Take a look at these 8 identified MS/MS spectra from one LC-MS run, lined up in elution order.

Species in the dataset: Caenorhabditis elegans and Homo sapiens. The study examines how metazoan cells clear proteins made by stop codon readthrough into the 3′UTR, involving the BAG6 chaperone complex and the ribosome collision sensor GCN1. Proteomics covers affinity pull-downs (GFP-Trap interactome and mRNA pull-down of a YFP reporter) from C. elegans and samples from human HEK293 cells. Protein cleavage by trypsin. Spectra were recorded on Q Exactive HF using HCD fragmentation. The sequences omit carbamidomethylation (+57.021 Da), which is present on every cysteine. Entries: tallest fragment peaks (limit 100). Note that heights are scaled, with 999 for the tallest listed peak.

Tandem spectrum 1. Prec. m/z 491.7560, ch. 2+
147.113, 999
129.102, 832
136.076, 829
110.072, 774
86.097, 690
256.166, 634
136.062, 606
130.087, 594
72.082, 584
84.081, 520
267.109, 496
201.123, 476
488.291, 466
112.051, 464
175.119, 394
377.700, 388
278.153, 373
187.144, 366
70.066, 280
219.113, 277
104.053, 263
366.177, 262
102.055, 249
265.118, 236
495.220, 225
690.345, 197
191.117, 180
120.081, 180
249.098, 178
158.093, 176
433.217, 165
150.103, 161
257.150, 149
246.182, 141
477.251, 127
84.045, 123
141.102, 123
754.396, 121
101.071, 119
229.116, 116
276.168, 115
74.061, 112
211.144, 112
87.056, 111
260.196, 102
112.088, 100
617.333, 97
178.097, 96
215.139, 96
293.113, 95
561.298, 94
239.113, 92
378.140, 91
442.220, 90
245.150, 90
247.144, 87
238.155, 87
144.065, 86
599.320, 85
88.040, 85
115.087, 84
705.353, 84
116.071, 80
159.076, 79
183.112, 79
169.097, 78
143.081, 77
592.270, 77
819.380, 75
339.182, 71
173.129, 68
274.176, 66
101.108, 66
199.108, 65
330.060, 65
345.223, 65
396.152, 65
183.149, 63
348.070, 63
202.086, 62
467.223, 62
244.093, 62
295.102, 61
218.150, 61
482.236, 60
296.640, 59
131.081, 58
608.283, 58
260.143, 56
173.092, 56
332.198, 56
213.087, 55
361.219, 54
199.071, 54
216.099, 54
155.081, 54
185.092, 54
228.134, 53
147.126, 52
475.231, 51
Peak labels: y1 = 147.11; y2 = 278.15; y4 = 488.29; y5 = 617.33; y6 = 754.40; y6²⁺ = 377.70; y7²⁺ = 442.22; b2 = 229.12; b3 = 366.18; b4 = 495.22; b5 = 592.27; b5²⁺ = 296.64; b6 = 705.35; y1-H2O = 129.10; y1-NH3 = 130.09; y2-H2O = 260.14; y5-H2O = 599.32; y7-H2O²⁺ = 433.22; a2 = 201.12; a4 = 467.22; internal-EHE-H2O = 378.14; internal-EHE = 396.15; immonium P = 70.07; immonium V = 72.08; immonium E-H2O = 84.05; immonium K-NH3 = 84.08; immonium L/I = 86.10; immonium K = 101.11; immonium E = 102.06; immonium M = 104.05; immonium H = 110.07
Sequences that fit:
* VEHEPIMK	0.99
Modifications: none; Precursor mass error: +2.1 ppm; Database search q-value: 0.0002

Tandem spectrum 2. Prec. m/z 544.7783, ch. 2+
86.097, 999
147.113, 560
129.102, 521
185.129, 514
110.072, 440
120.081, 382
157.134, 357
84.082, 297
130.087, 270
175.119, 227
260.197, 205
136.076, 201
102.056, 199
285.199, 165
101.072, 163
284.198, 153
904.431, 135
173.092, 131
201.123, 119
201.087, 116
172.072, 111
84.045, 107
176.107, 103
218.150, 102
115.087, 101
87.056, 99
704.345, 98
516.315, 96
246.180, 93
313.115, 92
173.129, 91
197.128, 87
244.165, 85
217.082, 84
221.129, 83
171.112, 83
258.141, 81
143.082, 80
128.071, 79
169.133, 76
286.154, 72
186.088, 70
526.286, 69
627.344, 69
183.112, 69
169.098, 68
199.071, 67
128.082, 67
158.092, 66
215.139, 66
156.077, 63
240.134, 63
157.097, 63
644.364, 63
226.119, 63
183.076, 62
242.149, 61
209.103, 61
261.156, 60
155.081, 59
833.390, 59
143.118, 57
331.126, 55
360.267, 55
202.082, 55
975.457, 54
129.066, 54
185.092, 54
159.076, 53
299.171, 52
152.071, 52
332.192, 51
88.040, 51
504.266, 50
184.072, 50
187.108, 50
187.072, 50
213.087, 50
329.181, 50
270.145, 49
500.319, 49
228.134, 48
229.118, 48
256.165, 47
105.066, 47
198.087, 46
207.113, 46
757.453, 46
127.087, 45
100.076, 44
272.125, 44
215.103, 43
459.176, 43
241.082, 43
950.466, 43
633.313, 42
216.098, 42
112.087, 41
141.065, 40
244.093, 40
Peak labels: y1 = 147.11; y2 = 246.18; y4 = 504.27; y5 = 633.31; y6 = 704.35; y7 = 833.39; y8 = 904.43; y9 = 975.46; b2 = 185.13; b3 = 256.17; y1-H2O = 129.10; y1-NH3 = 130.09; a2 = 157.13; internal-AAE = 272.13; internal-EAEE = 459.18; immonium E-H2O = 84.05; immonium K-NH3 = 84.08; immonium L/I = 86.10; immonium E = 102.06
Sequences that fit:
* LAAEAEEEVK	0.99
Modifications: none; Precursor mass error: +2.1 ppm; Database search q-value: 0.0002

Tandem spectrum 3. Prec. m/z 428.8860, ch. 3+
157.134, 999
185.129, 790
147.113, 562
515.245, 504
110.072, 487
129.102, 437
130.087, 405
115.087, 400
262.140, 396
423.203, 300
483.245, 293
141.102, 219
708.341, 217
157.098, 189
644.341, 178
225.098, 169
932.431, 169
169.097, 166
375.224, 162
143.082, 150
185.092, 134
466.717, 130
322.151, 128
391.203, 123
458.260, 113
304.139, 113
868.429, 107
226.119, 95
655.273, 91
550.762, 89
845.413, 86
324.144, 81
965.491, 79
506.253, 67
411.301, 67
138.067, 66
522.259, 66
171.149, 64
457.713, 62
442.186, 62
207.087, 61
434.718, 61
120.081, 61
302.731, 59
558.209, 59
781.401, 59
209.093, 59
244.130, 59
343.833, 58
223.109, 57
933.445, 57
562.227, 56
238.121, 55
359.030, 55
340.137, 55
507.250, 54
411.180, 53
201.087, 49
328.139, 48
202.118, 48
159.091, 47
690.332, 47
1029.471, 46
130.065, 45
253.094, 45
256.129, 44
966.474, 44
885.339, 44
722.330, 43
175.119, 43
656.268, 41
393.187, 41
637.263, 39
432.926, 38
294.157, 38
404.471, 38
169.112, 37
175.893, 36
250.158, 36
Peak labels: y1 = 147.11; y2 = 262.14; y3 = 375.22; y4 = 522.26; y5 = 708.34; y6²⁺ = 423.20; y7 = 932.43; y7²⁺ = 466.72; y8²⁺ = 515.25; y8³⁺ = 343.83; y9²⁺ = 550.76; b2 = 185.13; y1-H2O = 129.10; y1-NH3 = 130.09; y2-H2O = 244.13; y4-CH4SO = 458.26; y5-CH4SO = 644.34; y5-H2O = 690.33; y6-CH4SO = 781.40; y6-CH4SO²⁺ = 391.20; y7-CH4SO = 868.43; y7-CH4SO²⁺ = 434.72; y7-H2O²⁺ = 457.71; y8-CH4SO = 965.49; y8-CH4SO²⁺ = 483.25; a2 = 157.13; internal-AA-CO = 115.09; internal-AP-CO = 141.10; internal-AA = 143.08; internal-PS-CO = 157.10; internal-AP = 169.10; internal-PS = 185.09; internal-SH-H2O = 207.09; internal-SH = 225.10; internal-APS = 256.13; internal-PSH-H2O = 304.14; internal-PSH = 322.15; internal-HW = 324.14; internal-APSH = 393.19; internal-SHW = 411.18; internal-SHWM[+15.9949] = 558.21; immonium H = 110.07; immonium W = 159.09
Sequences that fit:
* LAAPSHWM[+15.9949]LDK	0.99
Modifications: oxidation on M8; Precursor mass error: +2.3 ppm; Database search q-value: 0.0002

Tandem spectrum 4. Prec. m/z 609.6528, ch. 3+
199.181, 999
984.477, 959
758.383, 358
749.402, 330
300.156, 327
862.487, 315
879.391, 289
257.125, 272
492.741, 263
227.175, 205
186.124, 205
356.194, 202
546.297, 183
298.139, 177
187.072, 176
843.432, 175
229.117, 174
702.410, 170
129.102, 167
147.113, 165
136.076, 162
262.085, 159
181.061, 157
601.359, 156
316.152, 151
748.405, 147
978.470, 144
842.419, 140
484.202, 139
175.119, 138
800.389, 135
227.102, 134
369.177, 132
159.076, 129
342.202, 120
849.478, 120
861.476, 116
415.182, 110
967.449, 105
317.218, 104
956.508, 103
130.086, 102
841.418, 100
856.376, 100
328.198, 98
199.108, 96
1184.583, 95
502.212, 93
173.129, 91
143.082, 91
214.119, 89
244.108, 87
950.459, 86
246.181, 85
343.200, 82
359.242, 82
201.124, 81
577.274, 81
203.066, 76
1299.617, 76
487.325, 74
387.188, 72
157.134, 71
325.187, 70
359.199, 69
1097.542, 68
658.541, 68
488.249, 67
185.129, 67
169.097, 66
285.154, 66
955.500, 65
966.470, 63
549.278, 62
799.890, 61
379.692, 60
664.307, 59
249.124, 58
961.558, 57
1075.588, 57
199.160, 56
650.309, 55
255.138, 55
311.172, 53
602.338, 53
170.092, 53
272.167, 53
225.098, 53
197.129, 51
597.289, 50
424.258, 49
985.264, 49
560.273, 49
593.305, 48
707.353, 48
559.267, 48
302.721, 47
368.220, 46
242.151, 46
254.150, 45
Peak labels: y1 = 147.11; y2 = 246.18; y3 = 317.22; y5 = 487.33; y6 = 601.36; y7 = 702.41; y8 = 849.48; b6 = 577.27; b7 = 664.31; b10 = 879.39; b11 = 978.47; y1-H2O = 129.10; y1-NH3 = 130.09; y7-NH3²⁺ = 343.20; b6-H2O = 559.27; a6 = 549.28
Sequences that fit:
* [-17.0265]-QAAVSHSTGGVFTNGLAVK	0.90
Modifications: cyclisation to pyroglutamate on the N-terminus; Precursor mass error: +2.4 ppm; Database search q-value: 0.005

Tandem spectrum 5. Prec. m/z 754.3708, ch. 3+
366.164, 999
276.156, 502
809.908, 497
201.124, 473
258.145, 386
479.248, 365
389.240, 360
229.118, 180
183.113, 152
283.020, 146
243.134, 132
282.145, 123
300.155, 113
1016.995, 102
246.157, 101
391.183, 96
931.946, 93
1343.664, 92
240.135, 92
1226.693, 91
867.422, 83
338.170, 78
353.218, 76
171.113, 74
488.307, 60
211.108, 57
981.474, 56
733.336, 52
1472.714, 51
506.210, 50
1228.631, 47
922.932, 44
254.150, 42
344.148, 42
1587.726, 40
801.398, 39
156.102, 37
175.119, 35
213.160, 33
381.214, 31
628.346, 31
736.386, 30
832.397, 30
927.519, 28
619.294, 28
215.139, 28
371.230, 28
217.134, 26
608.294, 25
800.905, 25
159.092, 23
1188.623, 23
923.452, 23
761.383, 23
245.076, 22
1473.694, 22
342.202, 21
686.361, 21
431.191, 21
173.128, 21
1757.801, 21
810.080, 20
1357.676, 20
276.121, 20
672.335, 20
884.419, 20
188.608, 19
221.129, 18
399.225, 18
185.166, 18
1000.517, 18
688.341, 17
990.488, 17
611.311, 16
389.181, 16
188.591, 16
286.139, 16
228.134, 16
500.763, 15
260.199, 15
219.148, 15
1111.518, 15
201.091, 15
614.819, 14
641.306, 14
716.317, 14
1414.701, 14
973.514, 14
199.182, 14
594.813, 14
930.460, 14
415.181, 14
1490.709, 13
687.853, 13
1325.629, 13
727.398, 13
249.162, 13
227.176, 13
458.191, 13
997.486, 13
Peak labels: y2 = 276.16; y3 = 391.18; y4 = 506.21; y5 = 619.29; y6 = 733.34; y7 = 832.40; y10 = 1188.62; y10²⁺ = 594.81; y12²⁺ = 687.85; y13²⁺ = 761.38; y14²⁺ = 809.91; y15²⁺ = 867.42; y16²⁺ = 931.95; y17²⁺ = 981.47; y18²⁺ = 1017.00; b2 = 229.12; b3 = 300.16; b4 = 399.23; y2-H2O = 258.15; y6-NH3 = 716.32; y14-H2O²⁺ = 800.91; y14-NH3²⁺ = 801.40; y16-H2O²⁺ = 922.93; b2-H2O = 211.11; b3-H2O = 282.15; b4-H2O = 381.21; a2 = 201.12; a4 = 371.23; internal-VA = 171.11; internal-NL = 228.13; internal-ED = 245.08; internal-VED = 344.15; internal-AVED = 415.18; internal-DPFA = 431.19; internal-NLDD = 458.19; internal-PFADRV = 686.36
Sequences that fit:
* EVAVEDPFADRVTVNLDDEK	0.99
Modifications: none; Precursor mass error: +2.1 ppm; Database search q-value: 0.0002

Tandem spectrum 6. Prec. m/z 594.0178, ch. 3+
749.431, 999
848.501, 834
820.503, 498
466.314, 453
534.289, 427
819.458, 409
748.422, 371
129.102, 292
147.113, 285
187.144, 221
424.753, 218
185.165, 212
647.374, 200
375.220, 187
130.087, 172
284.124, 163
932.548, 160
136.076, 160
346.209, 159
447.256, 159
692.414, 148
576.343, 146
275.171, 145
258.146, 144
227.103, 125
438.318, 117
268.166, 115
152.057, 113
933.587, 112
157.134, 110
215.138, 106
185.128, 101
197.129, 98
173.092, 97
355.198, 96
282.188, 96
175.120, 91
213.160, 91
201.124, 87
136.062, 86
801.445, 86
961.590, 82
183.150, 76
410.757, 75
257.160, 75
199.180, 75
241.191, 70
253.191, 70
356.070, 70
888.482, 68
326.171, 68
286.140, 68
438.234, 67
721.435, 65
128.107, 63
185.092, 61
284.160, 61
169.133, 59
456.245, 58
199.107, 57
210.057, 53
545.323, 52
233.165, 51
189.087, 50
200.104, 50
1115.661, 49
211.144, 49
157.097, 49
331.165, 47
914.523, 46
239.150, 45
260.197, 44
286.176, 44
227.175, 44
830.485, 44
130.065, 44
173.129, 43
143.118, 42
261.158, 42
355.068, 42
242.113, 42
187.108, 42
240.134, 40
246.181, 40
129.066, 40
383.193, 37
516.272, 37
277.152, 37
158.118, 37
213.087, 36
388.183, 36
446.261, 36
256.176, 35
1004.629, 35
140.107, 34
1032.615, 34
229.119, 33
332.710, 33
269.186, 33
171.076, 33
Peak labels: y1 = 147.11; y2 = 275.17; y3 = 346.21; y4 = 447.26; y5 = 534.29; y6 = 647.37; y7 = 748.42; y8 = 819.46; y9 = 932.55; b2 = 256.18; b4 = 466.31; b5²⁺ = 282.19; b6 = 692.41; b7 = 749.43; b7²⁺ = 375.22; b8 = 848.50; b8²⁺ = 424.75; b9 = 961.59; b10 = 1032.62; y1-H2O = 129.10; y1-NH3 = 130.09; y2-H2O = 257.16; y2-NH3 = 258.15; y8-H2O = 801.45; y9-H2O = 914.52; b2-NH3 = 239.15; b8-H2O = 830.49; b11-H2O = 1115.66; a4 = 438.32; a7 = 721.44; a8 = 820.50; a9 = 933.59; a10 = 1004.63; internal-GV = 157.10; internal-IA-CO = 157.13; internal-VP-CO = 169.13; internal-ST-H2O = 171.08; internal-AT = 173.09; internal-IS-CO = 173.13; internal-PL-CO = 183.15; internal-IA = 185.13; internal-VI-CO = 185.17; internal-TI-CO = 187.14; internal-ST = 189.09; internal-VP = 197.13; internal-PE-CO = 199.11; internal-AQ = 200.10; internal-IS = 201.12; internal-PL = 211.14; internal-VI = 213.16; internal-TI = 215.14; internal-PE = 227.10; internal-IAT-H2O = 268.17; internal-PEG = 284.12; internal-EGV = 286.14; internal-IAT = 286.18; internal-PEGV = 383.19; internal-STAQ = 388.18
Sequences that fit:
* RVPLPEGVIATISTAQK	0.99
Modifications: none; Precursor mass error: +3.4 ppm; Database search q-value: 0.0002

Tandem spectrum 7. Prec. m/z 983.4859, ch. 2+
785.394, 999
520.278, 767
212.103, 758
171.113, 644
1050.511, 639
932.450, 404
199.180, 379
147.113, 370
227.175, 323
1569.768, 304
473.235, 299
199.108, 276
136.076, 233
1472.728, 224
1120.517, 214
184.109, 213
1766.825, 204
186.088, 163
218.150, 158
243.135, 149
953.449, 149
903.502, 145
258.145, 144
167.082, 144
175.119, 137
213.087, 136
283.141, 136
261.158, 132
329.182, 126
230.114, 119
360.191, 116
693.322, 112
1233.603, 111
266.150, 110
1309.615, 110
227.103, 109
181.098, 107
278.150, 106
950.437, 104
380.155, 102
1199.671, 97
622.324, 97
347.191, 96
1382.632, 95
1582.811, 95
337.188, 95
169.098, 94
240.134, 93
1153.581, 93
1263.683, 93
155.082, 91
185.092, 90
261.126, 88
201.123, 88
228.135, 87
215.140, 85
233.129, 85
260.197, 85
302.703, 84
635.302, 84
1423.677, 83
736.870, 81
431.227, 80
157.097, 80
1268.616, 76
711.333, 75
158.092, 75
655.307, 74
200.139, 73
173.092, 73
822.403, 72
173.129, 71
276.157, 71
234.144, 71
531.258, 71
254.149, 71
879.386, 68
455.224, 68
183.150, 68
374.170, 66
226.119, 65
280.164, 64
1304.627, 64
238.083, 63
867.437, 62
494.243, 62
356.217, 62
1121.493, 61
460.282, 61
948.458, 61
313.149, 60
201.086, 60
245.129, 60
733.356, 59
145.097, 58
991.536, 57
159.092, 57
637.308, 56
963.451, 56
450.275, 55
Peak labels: y1 = 147.11; y2 = 276.16; y4 = 520.28; y5 = 635.30; y8 = 948.46; y10 = 1120.52; y11 = 1233.60; y12 = 1304.63; y14 = 1472.73; y14²⁺ = 736.87; y15 = 1569.77; y15²⁺ = 785.39; b2 = 186.09; b3 = 283.14; b5 = 494.24; b8 = 733.36; y2-H2O = 258.15; b4-NH3 = 380.16; a2 = 158.09; internal-PAA = 240.13; internal-PPA = 266.15; internal-PPAA = 337.19; internal-PFE = 374.17; internal-PPAAL = 450.28
Sequences that fit:
* ANPNPPAALGDEALDPFEK	0.99
Modifications: none; Precursor mass error: +4.7 ppm; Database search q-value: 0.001

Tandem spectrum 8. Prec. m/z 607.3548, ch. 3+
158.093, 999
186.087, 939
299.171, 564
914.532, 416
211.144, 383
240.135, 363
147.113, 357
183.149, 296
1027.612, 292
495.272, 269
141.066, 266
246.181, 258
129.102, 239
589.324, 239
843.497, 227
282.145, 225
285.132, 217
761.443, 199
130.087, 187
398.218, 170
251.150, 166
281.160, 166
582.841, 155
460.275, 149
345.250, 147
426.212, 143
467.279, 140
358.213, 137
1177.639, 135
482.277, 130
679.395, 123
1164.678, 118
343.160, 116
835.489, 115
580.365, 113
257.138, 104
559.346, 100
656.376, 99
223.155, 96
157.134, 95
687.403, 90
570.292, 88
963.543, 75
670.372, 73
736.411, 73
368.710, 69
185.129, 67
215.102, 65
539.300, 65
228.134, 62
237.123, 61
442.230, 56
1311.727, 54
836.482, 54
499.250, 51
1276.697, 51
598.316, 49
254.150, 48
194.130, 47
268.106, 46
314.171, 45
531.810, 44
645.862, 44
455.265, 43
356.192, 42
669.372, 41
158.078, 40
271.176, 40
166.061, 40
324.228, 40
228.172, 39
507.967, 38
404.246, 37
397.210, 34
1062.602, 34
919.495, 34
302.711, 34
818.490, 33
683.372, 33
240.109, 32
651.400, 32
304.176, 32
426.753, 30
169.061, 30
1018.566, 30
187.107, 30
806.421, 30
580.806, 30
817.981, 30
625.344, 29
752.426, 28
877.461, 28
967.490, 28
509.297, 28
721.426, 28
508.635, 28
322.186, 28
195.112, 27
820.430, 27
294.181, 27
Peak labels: y1 = 147.11; y2 = 246.18; y3 = 345.25; y4 = 460.28; y5 = 559.35; y6 = 687.40; y8 = 843.50; y9 = 914.53; y10 = 1027.61; y11 = 1164.68; y11²⁺ = 582.84; y14²⁺ = 761.44; y14³⁺ = 507.97; y15²⁺ = 817.98; b2 = 186.09; b3 = 299.17; b6 = 656.38; y1-H2O = 129.10; y1-NH3 = 130.09; y2-H2O = 228.17; y6-NH3 = 670.37; b2-NH3 = 169.06; b3-H2O = 281.16; b3-NH3 = 282.15; a2 = 158.09; a3 = 271.18; internal-AL-CO = 157.13; internal-LP-CO = 183.15; internal-AL = 185.13; internal-VD-CO = 187.11; internal-LP = 211.14; internal-VD = 215.10; internal-HL-CO = 223.16; internal-VQ = 228.13; internal-HL = 251.15; internal-VDV = 314.17; internal-HLA = 322.19; internal-LPL = 324.23; internal-QVD = 343.16; internal-AGVQ = 356.19; internal-PLF = 358.21; internal-LFH = 398.22; internal-VQVD = 442.23; internal-PLFH = 495.27; internal-PLFHLA = 679.40; y15²⁺+i = 818.49
Sequences that fit:
* NALPLFHLAGVQVDVVK	0.99
Modifications: none; Precursor mass error: +3.8 ppm; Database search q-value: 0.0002